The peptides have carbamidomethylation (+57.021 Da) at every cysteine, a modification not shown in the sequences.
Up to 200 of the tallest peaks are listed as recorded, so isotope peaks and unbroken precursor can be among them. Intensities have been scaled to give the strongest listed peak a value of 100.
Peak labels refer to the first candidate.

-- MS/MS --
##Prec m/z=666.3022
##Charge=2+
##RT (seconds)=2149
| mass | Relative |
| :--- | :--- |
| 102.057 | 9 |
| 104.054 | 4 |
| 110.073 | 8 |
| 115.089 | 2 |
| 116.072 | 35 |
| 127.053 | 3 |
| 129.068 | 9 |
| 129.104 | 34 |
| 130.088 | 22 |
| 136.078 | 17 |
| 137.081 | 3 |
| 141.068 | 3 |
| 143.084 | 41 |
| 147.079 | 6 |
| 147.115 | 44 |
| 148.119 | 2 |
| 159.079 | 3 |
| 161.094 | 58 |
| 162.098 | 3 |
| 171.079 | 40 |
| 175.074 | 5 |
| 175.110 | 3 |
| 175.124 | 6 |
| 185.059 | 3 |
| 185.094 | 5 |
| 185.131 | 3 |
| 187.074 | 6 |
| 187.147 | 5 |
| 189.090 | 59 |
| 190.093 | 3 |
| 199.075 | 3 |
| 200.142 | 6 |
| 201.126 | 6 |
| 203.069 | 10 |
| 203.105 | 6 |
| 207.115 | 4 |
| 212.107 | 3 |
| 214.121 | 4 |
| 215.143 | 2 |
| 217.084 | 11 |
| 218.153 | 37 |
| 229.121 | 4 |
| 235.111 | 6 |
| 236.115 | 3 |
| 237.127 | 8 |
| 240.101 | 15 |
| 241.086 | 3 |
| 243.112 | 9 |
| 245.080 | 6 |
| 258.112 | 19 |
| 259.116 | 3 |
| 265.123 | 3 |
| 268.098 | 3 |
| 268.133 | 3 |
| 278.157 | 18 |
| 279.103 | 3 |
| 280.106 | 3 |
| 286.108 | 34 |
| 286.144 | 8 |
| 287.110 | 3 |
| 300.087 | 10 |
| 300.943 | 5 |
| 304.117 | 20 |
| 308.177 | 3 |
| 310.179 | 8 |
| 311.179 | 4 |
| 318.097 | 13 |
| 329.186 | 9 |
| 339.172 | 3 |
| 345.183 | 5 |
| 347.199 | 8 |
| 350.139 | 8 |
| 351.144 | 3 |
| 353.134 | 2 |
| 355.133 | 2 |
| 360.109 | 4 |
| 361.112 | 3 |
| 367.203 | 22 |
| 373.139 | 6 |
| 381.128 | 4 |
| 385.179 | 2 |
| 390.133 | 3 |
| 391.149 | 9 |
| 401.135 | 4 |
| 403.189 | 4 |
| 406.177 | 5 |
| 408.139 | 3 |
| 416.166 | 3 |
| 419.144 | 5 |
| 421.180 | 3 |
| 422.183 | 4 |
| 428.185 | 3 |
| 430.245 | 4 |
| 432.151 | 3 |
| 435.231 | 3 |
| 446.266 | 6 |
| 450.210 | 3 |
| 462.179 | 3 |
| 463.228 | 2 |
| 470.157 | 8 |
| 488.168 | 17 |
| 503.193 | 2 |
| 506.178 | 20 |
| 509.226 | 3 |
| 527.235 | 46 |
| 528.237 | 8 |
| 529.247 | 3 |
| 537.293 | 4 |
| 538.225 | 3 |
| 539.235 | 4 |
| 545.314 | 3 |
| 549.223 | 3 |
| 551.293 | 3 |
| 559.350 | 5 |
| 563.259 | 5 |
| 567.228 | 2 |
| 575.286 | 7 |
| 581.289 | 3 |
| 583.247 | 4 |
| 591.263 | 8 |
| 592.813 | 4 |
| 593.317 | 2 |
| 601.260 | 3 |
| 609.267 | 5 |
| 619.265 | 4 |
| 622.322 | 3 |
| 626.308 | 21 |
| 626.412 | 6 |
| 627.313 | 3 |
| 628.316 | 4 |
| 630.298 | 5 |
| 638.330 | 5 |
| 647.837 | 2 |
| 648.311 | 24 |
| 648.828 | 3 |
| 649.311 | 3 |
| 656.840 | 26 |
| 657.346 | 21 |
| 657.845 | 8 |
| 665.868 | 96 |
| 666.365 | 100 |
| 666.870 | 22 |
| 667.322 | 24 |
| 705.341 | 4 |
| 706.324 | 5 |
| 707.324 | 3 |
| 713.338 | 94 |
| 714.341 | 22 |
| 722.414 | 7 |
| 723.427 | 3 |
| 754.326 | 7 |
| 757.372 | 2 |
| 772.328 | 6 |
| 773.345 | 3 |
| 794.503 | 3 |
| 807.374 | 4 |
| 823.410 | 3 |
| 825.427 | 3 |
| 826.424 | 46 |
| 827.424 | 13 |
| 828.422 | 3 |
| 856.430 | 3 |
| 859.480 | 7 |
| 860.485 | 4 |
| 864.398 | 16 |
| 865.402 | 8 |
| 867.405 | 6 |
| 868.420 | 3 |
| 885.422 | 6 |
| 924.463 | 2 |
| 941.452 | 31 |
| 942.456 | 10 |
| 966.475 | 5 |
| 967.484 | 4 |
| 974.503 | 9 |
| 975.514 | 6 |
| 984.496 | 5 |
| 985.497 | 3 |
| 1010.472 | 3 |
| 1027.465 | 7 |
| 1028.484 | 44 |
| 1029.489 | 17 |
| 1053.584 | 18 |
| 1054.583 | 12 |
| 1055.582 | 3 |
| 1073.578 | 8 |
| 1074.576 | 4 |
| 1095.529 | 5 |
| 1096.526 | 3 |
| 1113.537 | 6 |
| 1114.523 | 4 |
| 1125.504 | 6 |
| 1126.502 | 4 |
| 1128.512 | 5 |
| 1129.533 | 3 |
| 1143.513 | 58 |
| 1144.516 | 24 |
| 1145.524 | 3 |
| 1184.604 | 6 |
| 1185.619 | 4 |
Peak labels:
m/z 129.104: y1-H2O
m/z 130.088: y1-NH3
m/z 136.078: immonium Y
m/z 137.081: immonium Y iso1
m/z 147.115: y1
m/z 148.119: y1 iso1
m/z 161.094: a2
m/z 162.098: a2 iso1
m/z 171.079: b2-H2O
m/z 175.074: int(DS-CO)
m/z 185.059: int(DS-H2O)
m/z 189.090: b2
m/z 190.093: b2 iso1
m/z 199.075: int(TD-H2O)
m/z 201.126: int(IS)
m/z 203.069: int(DS)
m/z 217.084: int(TD)
m/z 229.121: int(DI)
m/z 286.108: b3-H2O
m/z 287.110: b3-H2O iso1
m/z 300.087: int(DSD-H2O)
m/z 304.117: b3
m/z 310.179: y2
m/z 318.097: int(DSD)
m/z 367.203: y3
m/z 373.139: b4-H2O
m/z 381.128: int(CGY)
m/z 391.149: b4
m/z 403.189: int(SDIS)
m/z 419.144: int(TDSD)
m/z 488.168: b5-H2O
m/z 506.178: b5
m/z 509.226: y4-H2O
m/z 527.235: y4
m/z 528.237: y4 iso1
m/z 563.259: y10-H2O²⁺
m/z 601.260: b6-H2O
m/z 619.265: b6
m/z 626.308: y5
m/z 627.313: y5 iso1
m/z 713.338: y6
m/z 714.341: y6 iso1
m/z 826.424: y7
m/z 827.424: y7 iso1
m/z 828.422: y7 iso2
m/z 941.452: y8
m/z 942.456: y8 iso1
m/z 1010.472: y9-H2O
m/z 1028.484: y9
m/z 1029.489: y9 iso1
m/z 1125.504: y10-H2O
m/z 1126.502: y10-H2O iso1
m/z 1143.513: y10
m/z 1144.516: y10 iso1
m/z 1145.524: y10 iso2
Suggested sequence: STDSDISVCGYK [secure]
Modified residues: only the fixed ones; Formula: C54H86N14O23S; Monoisotopic mass: 1330.5711 Da; Error: +14.1 ppm; Backbone bonds with an ion: 10 of 11; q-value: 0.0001; From protein: Glycosyltransferase 2-like domain-containing protein (CKN69_01965, A0A2R7ZYX1); Protein positions: 106-117; Species: Carnobacterium divergens; Measured neutral mass: 1330.590 Da; Residues the ladder does not order: S1-T2
Further peaks fit a co-eluting peptide: TTTYGTMGVEDR (2+, m/z 665.81): b2 203.105, y5 575.286, y6 706.324, y7 807.374, y8 864.398, y9 1027.465, y10 1128.512

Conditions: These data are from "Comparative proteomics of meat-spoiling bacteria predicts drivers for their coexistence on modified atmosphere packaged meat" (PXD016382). Experimental condition: material: bacterial cells; medium: meat simulation medium; time: exponential growth phase. Digestion protease: trypsin. Fragment spectra were generated by HCD and measured on Q Exactive HF-X.